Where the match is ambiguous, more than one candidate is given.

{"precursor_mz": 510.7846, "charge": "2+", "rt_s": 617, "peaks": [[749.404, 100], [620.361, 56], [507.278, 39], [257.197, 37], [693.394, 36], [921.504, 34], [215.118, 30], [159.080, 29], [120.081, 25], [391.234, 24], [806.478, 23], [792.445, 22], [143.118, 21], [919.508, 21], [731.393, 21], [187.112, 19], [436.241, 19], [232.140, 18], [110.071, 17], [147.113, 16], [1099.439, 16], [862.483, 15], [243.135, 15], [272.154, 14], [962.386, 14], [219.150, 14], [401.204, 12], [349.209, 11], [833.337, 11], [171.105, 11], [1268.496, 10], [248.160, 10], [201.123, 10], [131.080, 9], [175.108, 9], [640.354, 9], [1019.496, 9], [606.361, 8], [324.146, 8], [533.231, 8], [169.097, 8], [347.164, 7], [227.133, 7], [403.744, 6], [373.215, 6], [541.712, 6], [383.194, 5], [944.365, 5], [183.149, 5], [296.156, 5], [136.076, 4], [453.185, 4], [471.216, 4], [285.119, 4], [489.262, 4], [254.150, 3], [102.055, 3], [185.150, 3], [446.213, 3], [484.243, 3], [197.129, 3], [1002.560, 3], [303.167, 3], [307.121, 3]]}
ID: TGIEIASTTK
Chance of being right: 99%
PTMs: none | Elemental formula: C43H77N11O17 | Theoretical neutral mass: 1019.5499 Da | Share of listed intensity explained: 37% | Measured neutral mass: 1019.555 Da | Termini: one end was not made by the enzyme | Residues the ladder does not order: none
Annotated peaks: 102.055 E immonium | 131.080 a2 | 147.113 y1 | 248.160 y2 | 254.150 b3-H2O | 349.209 y3 | 383.194 b4-H2O | 401.204 b4 | 436.241 y4 | 489.262 y5-H2O | 507.278 y5 | 620.361 y6 | 731.393 y7-H2O | 749.404 y7 | 862.483 y8 | 919.508 y9

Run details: The digest was prepared with trypsin.